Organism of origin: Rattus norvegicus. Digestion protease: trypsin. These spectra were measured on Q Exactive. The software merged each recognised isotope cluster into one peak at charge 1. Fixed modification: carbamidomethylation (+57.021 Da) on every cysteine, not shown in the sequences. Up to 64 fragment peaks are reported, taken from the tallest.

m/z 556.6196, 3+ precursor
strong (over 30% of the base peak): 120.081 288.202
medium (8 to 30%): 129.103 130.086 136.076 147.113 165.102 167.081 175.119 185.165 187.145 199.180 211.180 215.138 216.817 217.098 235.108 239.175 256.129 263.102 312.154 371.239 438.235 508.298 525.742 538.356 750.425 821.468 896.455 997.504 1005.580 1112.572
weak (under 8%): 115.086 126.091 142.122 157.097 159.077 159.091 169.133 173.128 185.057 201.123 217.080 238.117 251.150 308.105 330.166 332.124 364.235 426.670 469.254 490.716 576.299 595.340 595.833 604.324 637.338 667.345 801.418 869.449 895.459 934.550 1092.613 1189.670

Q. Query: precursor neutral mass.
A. 1666.837 Da, which is the difference m/z − 1.00728 multiplied by 3.

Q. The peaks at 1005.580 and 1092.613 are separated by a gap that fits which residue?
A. The match is serine (S): gap 87.033, residue mass 87.032.

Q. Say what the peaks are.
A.
175.119  y1 +R
371.239  y3 +PV
508.298  y4 +H
637.338  y5 +E
750.425  y6 +L
821.468  y7 +A
934.550  y8 +L
1005.580  y9 +A
1092.613  y10 +S
1189.670  y11 +P
595.340  y11++
469.254  y13+++ +SE
263.102  b2 +FD
332.124  b3-H2O
235.108  a2
238.117  internal PSA-H2O
256.129  internal PSA
120.081  F immonium

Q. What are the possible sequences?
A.
* FDSEPSALALEHPVR - confident, 99%